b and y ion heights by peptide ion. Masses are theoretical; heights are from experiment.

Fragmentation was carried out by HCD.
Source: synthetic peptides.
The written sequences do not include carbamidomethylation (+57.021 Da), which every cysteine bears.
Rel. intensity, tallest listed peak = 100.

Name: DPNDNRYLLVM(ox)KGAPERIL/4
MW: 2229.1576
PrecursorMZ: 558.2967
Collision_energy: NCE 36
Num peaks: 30
132.102 31 y1
201.147 2 y3^2
213.087 19 b2
245.186 5 y2
314.195 66 y5^2
327.130 12 b3
349.713 2 y6^2
356.654 7 b6^2
377.218 2 y10^3
401.287 8 y3
414.913 3 y11^3
438.186 6 b7^2
442.157 6 b4
442.272 19 y8^2
494.728 6 b8^2
515.789 30 y9^2
551.270 5 b9^2
565.324 35 y10^2
597.010 22 y15^3
621.866 35 y11^2
627.382 100 y5
635.352 12 y16^3
673.367 32 y17^3
678.408 7 y12^2
698.420 22 y6
705.717 6 y18^3
755.441 73 y7
883.536 18 y8
1030.571 2 y9
1101.532 2 b9

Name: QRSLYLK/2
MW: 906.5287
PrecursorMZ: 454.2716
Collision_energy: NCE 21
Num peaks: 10
147.113 66 y1
260.197 22 y2
285.167 2 b2
324.677 7 b5^2
381.219 7 b6^2
423.260 5 y3
485.283 10 b4
623.376 3 y5
648.346 66 b5
761.430 100 b6

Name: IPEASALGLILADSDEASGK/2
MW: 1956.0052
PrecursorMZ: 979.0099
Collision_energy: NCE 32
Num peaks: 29
147.113 10 y1
204.134 22 y2
211.144 33 b2
291.166 43 y3
340.187 36 b3
362.203 37 y4
411.224 30 b4
491.246 34 y5
498.256 21 b5
569.293 90 b6
606.273 15 y6
682.377 25 b7
693.305 55 y7
739.398 47 b8
808.332 39 y8
852.483 40 b9
879.369 68 y9
922.468 16 y19^2
965.567 21 b10
992.453 92 y10
1078.651 2 b11
1105.537 64 y11
1218.621 24 y12
1275.643 100 y13
1388.727 37 y14
1459.764 17 y15
1546.796 18 y16
1617.833 11 y17
1746.876 6 y18

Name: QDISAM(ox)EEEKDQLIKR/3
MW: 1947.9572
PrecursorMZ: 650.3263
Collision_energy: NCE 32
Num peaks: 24
175.119 24 y1
244.093 32 b2
265.195 1 y4^2
303.214 11 y2
329.224 3 y5^2
357.177 10 b3
386.737 3 y6^2
416.298 11 y3
450.785 11 y7^2
515.306 8 y8^2
529.382 10 y4
579.828 11 y9^2
657.441 22 y5
717.867 39 y11^2
753.385 40 y12^2
772.468 23 y6
796.901 100 y13^2
853.443 32 y14^2
900.562 11 y7
910.957 15 y15^2
1029.605 9 y8
1158.648 6 y9
1177.504 2 b10
1287.690 4 y10

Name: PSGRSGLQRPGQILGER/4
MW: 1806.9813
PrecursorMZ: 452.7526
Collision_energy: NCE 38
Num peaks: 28
175.119 24 y1
181.095 1 y3^2
185.092 1 b2
199.611 1 b4^2
304.162 1 y2
361.183 15 y3
365.200 1 b11^3
398.215 1 b4
407.886 2 b12^3
435.246 3 y8^2
470.260 2 b9^2
474.267 15 y4
513.296 3 y9^2
522.966 1 y14^3
541.973 9 y15^3
547.297 3 b11^2
570.983 100 y16^3
577.325 3 y10^2
587.351 6 y5
611.326 13 b12^2
633.867 1 y11^2
662.378 7 y12^2
667.868 1 b13^2
705.894 11 y13^2
715.410 2 y6
772.431 4 y7
783.411 1 b8
869.484 14 y8

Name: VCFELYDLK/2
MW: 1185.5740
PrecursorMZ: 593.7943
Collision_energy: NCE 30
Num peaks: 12
147.113 14 y1
260.106 52 b2
260.197 30 y2
375.224 14 y3
407.175 4 b3
536.217 2 b4
538.287 21 y4
544.260 23 y8^2
651.371 19 y5
780.414 32 y6
927.482 100 y7
1087.513 23 y8

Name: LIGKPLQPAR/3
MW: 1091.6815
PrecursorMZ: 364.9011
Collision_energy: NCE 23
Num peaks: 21
172.108 3 y3^2
175.119 4 y1
227.175 13 b2
246.156 1 y2
284.197 1 b3
311.718 1 b6^2
341.206 62 y6^2
343.209 36 y3
375.747 1 b7^2
405.253 6 y7^2
412.292 1 b4
433.764 100 y8^2
471.267 9 y4
490.306 55 y9^2
509.345 1 b5
584.352 5 y5
622.429 1 b6
681.404 87 y6
750.487 1 b7
809.499 1 y7
866.521 1 y8